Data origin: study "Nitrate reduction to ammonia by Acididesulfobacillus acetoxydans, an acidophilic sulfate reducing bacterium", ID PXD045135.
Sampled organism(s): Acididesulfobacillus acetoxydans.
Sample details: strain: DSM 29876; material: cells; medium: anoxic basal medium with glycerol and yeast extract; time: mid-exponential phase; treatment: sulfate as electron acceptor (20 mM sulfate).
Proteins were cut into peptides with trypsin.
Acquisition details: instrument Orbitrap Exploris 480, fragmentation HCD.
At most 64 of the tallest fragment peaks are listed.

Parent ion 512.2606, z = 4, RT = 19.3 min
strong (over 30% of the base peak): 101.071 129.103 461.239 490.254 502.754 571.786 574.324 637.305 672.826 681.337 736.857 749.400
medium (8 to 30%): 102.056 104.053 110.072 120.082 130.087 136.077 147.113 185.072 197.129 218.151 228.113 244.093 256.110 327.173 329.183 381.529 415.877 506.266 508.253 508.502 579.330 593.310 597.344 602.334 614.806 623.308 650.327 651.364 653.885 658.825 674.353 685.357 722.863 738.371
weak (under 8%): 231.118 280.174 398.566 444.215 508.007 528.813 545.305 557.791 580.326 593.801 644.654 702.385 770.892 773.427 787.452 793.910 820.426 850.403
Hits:
  PIRPDERDYMAQINEAK | 99%
Mass error: +6.5 ppm | Matched intensity: 60% | Backbone bonds with an ion: 10 of 16 | From protein: Purine nucleoside phosphorylase (DEACI_2543, A0A8S0W8U4) | Measured neutral mass: 2045.013 Da
Assigned peaks:
m/z 147.113: y1
m/z 218.151: y2
m/z 461.239: y4
m/z 574.324: y5
m/z 702.385: y6
m/z 773.427: y7
m/z 650.327: y16³⁺
m/z 579.330: b5
m/z 490.254: b8²⁺
m/z 327.173: b8³⁺
m/z 571.786: b9²⁺
m/z 381.529: b9³⁺
m/z 637.305: b10²⁺
m/z 672.826: b11²⁺
m/z 736.857: b12²⁺
m/z 129.103: y1-H2O
m/z 130.087: y1-NH3
m/z 329.183: y3-H2O
m/z 444.215: y4-NH3
m/z 685.357: y6-NH3
m/z 508.007: precursor-NH3⁴⁺
m/z 244.093: internal-NE
m/z 101.071: immonium Q
m/z 102.056: immonium E
m/z 104.053: immonium M
m/z 136.077: immonium Y